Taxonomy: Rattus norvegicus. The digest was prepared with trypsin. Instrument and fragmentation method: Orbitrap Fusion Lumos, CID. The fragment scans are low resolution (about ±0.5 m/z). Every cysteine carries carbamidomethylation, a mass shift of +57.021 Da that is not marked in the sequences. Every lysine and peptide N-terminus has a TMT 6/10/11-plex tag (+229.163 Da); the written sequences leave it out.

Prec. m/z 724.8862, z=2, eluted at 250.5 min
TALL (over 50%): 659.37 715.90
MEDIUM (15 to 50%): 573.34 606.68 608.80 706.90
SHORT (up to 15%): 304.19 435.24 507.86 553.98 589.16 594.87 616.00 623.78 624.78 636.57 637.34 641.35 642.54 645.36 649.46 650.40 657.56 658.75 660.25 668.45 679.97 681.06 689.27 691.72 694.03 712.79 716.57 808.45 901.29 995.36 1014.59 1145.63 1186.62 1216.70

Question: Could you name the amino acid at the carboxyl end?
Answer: Leucine or isoleucine (L/I).

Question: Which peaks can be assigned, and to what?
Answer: y3 (304.19); y4 (435.24); y7 (808.45); b3 (641.35); b6 (1014.59); b7 (1145.63); b8 (1216.70); p-H2O²⁺ (715.90)

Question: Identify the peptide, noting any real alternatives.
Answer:
#1 TYFPYLMATL 99%